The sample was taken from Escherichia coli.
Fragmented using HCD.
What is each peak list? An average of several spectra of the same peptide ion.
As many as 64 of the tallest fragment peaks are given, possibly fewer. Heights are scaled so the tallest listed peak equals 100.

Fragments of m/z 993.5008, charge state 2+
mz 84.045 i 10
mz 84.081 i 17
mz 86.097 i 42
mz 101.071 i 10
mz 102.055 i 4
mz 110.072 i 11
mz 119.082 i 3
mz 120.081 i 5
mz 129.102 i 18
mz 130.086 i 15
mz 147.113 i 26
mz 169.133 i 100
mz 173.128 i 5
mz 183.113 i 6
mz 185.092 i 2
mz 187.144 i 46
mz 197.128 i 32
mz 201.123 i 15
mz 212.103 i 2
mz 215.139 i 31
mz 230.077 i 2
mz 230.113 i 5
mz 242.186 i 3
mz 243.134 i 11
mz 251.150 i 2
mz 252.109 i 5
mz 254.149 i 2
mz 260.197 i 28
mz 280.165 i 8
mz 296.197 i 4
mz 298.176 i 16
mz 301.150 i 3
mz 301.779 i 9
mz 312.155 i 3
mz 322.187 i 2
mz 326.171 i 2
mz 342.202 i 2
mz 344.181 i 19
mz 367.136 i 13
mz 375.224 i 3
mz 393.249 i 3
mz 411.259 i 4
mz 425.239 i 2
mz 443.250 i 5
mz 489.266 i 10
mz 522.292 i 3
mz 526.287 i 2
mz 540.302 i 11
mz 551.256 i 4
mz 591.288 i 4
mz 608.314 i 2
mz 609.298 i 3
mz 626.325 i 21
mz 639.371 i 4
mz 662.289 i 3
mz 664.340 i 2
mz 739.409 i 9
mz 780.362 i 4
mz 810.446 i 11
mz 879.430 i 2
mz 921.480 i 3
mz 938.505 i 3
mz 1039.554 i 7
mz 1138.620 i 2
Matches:
1. LDPVT(+79.97)LEVTQAIHNDLK - leaning, 80%
2. LDPVTLEVT(+79.97)QAIHNDLK - doubtful, 15%
Protein match: Uncharacterized protein YncE (yncE, P76116) | Residues: 74-90 | Organism: Escherichia coli
Peak identities, assuming the first:
m/z 147.113: y1
m/z 260.197: y2
m/z 375.224: y3
m/z 489.266: y4
m/z 626.325: y5
m/z 739.409: y6
m/z 810.446: y7
m/z 938.505: y8
m/z 1039.554: y9
m/z 1138.620: y10
m/z 326.171: b3
m/z 425.239: b4
m/z 129.102: y1-H2O
m/z 130.086: y1-NH3
m/z 242.186: y2-H2O
m/z 608.314: y5-H2O
m/z 609.298: y5-NH3
m/z 921.480: y8-NH3
m/z 201.123: a2
m/z 298.176: a3
m/z 301.150: internal TQA
m/z 312.155: internal DPV
m/z 322.187: internal AIH
m/z 342.202: internal LEV
m/z 367.136: internal HND
m/z 443.250: internal LEVT
m/z 84.045: imm. E-H2O
m/z 84.081: imm. K-NH3
m/z 86.097: imm. L/I
m/z 101.071: imm. Q
m/z 102.055: imm. E
m/z 110.072: imm. H